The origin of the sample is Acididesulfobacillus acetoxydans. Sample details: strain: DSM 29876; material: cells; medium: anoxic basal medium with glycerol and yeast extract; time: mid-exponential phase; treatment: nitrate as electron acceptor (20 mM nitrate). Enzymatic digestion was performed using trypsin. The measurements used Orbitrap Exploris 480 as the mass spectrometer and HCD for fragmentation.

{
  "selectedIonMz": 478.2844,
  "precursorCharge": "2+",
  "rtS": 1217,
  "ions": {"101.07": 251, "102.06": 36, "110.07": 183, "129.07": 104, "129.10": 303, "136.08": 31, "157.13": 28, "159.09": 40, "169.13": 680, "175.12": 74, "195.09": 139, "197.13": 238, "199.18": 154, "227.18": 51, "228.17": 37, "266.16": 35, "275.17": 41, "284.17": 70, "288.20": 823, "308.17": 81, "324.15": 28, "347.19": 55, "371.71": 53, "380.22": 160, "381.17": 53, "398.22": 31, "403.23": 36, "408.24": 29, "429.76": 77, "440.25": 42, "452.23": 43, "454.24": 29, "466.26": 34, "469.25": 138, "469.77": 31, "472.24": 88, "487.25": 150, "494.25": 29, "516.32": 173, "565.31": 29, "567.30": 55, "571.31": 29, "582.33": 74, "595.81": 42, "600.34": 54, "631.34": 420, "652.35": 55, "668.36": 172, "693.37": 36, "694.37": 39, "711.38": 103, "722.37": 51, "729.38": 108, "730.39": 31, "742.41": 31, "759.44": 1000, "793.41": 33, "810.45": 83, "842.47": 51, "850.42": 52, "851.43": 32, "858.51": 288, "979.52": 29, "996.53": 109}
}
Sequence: PVKDLDLR (confidence 99%)
Elemental formula: C42H74N12O13
Calculated mass: 954.5498 Da
Error: +4.6 ppm
From protein: 2-hydroxyhexa-2,4-dienoate hydratase (DEACI_1573, A0A8S0X4M9)
Organism: Acididesulfobacillus acetoxydans
Observed mass: 954.554 Da
Termini: one end was not made by the enzyme
Fragment annotation:
169.13 → a(2)
175.12 → y(1)
197.13 → b(2)
228.17 → VK internal
288.20 → y(2)
371.71 → y(6)-NH3++
380.22 → y(6)++
403.23 → y(3)
429.76 → y(7)++
440.25 → b(4)
469.77 → precursor-NH3++
472.24 → KDLD internal
516.32 → y(4)
631.34 → y(5)
668.36 → b(6)
742.41 → y(6)-NH3
759.44 → y(6)
858.51 → y(7)